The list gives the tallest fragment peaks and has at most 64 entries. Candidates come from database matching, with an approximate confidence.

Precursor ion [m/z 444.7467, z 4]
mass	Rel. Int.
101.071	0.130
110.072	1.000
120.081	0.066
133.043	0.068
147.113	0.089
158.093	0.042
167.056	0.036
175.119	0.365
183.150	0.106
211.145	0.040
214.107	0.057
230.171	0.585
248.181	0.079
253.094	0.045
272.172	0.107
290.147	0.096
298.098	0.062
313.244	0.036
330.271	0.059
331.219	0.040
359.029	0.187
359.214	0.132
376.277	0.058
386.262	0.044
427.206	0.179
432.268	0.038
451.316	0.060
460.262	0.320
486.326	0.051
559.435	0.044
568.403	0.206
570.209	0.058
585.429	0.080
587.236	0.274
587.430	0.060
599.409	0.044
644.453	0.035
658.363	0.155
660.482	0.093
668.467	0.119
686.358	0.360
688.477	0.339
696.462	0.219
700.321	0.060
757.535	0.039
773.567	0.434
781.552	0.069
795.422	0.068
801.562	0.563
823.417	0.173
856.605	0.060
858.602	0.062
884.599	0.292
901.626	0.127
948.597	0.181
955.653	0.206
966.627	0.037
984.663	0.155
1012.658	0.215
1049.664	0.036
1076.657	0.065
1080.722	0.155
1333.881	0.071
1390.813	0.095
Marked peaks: 175.119 y1 +R; 290.147 y2 +D; 427.206 y3 +H; 214.107 y3^2; 587.236 y4 +C[Carbamidomethyl]; 700.321 y5 +L; 587.430 b1 +[TMT6plex]-K[TMT6plex]; 688.477 b2 +T; 801.562 b3 +I; 948.597 b4 +M[Oxidation]; 1076.657 b5 +Q; 158.093 y1-17; 570.209 y4-17; 884.599 b4-64; 1012.658 b5-64; 559.435 a1; 660.482 a2; 773.567 a3; 253.094 internal HD; 298.098 internal C[Carbamidomethyl]H; 101.071 immonium Q; 110.072 immonium H; 133.043 immonium C(cam); 230.171 cleaved tag
Best hit: [TMT6plex]-K[TMT6plex]TIM[Oxidation]QLC[Carbamidomethyl]HDR (prob. 99%)
Modifications: a TMT 6/10/11-plex tag on the N-terminus, a TMT 6/10/11-plex tag on K1, oxidation on M4 and carbamidomethylation on C7 | Calculated monoisotopic mass: 1774.9588 Da | Precursor mass error: -0.6 ppm | Intensity explained: 56% | Residues the ladder does not order: none

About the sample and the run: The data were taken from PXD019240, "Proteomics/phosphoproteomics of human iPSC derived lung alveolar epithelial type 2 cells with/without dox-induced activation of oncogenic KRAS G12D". The biological source of the sample is Homo sapiens. Recorded for this sample: strain: iPSC line with NKX2-1 GFP and SFTPC tdTomato reporters; material: iPSC-derived alveolar epithelial type 2 cells; genotype: doxycycline-inducible KRAS G12D in AAVS1; extract: whole proteome; tmt mix: doxycycline vs vehicle. Peptides were produced with trypsin as the protease. The peptides were measured on Q Exactive HF-X. Fragment peaks have been charge-reduced to 1+ wherever their charge could be determined.